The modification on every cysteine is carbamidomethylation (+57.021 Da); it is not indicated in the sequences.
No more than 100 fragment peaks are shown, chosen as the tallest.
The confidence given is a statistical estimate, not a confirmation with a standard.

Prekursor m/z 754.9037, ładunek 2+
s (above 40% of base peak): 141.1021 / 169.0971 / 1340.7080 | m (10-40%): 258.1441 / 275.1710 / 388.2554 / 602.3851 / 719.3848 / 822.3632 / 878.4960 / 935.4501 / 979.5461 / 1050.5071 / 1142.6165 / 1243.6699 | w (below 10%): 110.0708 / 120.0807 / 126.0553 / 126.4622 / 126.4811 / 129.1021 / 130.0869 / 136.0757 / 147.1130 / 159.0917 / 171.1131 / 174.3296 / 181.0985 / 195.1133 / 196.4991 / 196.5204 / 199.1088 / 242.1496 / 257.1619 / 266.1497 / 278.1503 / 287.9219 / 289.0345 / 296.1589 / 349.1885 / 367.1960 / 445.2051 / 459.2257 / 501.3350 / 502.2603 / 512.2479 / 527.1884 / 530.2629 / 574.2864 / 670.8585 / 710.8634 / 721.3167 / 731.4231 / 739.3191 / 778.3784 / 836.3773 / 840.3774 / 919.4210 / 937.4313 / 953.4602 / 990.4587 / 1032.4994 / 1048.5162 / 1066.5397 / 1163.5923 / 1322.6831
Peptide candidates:
#1 APPTYTFETIIQK (99%)
Modified residues: none | Monoisotopic mass: 1507.7922 Da | Error: +0.4 ppm | Matched intensity: 77% | Bond coverage: 12 of 12 | Source protein: Beta-lactamase-related domain-containing protein (SMACR_00017, A0A8S8ZJY4) | Location: 99-111 | Organism: Sordaria macrospora
Peak identities:
  120.0807 imm(F)
  129.1021 y1-H2O
  130.0869 y1-NH3
  136.0757 imm(Y)
  141.1021 a2
  147.1130 y1
  169.0971 b2
  171.1131 int(PT-CO)
  181.0985 int(PT-H2O)
  195.1133 int(PP)
  199.1088 int(PT)
  242.1496 int(IQ)
  257.1619 y2-H2O
  258.1441 y2-NH3
  266.1497 b3
  275.1710 y2
  278.1503 int(PPT-H2O)
  296.1589 int(PPT)
  349.1885 b4-H2O
  367.1960 b4
  388.2554 y3
  459.2257 int(PPTY)
  501.3350 y4
  512.2479 b5-H2O
  530.2629 b5
  602.3851 y5
  670.8585 y11²⁺
  710.8634 y12-NH3²⁺
  719.3848 y12²⁺
  731.4231 y6
  778.3784 b7
  878.4960 y7
  979.5461 y8
  990.4587 b9-H2O
  1142.6165 y9
  1243.6699 y10
  1340.7080 y11

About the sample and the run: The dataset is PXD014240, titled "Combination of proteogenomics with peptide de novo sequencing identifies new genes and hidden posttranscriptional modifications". Species sampled: Sordaria macrospora. The sample: strain: R19027 (wild type); genotype: wild type; genome: PRJNA391581; material: mycelium; time: 7 days; medium: BMM liquid medium; method: trypsin digestion, pH 8. Proteins were cut into peptides with trypsin.